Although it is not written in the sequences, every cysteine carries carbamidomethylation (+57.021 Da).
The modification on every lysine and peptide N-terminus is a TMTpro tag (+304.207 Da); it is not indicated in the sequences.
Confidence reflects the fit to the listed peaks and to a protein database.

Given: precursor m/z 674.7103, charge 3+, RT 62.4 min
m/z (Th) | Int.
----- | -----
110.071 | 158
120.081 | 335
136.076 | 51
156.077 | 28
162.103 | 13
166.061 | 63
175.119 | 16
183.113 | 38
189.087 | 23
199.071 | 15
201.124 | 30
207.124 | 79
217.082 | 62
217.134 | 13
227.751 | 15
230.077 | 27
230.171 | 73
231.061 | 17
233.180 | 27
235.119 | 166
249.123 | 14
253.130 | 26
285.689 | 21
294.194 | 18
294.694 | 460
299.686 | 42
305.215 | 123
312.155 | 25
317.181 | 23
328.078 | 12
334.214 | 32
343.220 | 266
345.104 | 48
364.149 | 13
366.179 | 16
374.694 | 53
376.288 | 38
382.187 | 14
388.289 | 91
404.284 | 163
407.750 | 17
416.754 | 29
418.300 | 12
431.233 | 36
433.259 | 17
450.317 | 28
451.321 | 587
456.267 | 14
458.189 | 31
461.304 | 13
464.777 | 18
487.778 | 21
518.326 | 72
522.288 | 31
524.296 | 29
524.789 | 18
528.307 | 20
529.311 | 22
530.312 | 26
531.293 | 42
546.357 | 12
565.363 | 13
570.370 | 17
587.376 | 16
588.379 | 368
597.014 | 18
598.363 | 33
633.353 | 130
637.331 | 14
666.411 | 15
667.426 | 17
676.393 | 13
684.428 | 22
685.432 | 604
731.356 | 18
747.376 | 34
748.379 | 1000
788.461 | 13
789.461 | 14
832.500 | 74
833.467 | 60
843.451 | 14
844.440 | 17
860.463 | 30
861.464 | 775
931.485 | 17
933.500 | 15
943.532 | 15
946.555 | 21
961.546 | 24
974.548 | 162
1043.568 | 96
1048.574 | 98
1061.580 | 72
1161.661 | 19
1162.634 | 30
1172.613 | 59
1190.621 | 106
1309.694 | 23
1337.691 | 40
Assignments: [(110.071, "immonium H"), (120.081, "immonium F"), (183.113, "internal-IS-18"), (189.087, "internal-SE-28"), (199.071, "internal-SE-18"), (201.124, "internal-IS"), (207.124, "internal-PH-28"), (217.082, "internal-SE"), (230.077, "internal-ND"), (231.061, "internal-DD"), (235.119, "internal-PH"), (294.694, "y2(2+)"), (305.215, "whole tag"), (343.220, "y3(2+)"), (345.104, "internal-NDD"), (364.149, "internal-SEF"), (376.288, "a1"), (382.187, "internal-FPH"), (404.284, "b1"), (416.754, "y4(2+)"), (451.321, "y1"), (458.189, "internal-NDDL"), (518.326, "b2"), (524.789, "y6(2+)"), (570.370, "y2-18"), (588.379, "y2"), (633.353, "b3"), (667.426, "y3-18"), (685.432, "y3"), (731.356, "b4-17"), (748.379, "b4"), (832.500, "y4"), (833.467, "a5"), (843.451, "b5-18"), (844.440, "b5-17"), (861.464, "b5"), (943.532, "y5-18"), (946.555, "a6"), (961.546, "y5"), (974.548, "b6"), (1043.568, "b7-18"), (1048.574, "y6"), (1061.580, "b7"), (1161.661, "y7"), (1162.634, "a8"), (1172.613, "b8-18"), (1190.621, "b8"), (1309.694, "a9"), (1337.691, "b9")]
Peptide candidates:
  VNDDLISEFPHK, probability 99%
Modified residues: only the fixed ones
Formula: C79[13C]14H146N18[15N]4O27
Calculated mass: 2021.1079 Da
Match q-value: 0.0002
Source protein: Disks large homolog 3 (DLG3, Q92796)
Position in protein: 640-651
Species: Homo sapiens
Measured neutral mass: 2021.109 Da

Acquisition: The sample is from Homo sapiens. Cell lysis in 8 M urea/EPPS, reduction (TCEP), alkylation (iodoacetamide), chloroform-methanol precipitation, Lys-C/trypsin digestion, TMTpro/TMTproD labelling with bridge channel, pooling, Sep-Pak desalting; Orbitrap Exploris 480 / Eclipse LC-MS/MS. Sample details: material: cells. Proteins were digested with trypsin. Fragmentation method: HCD.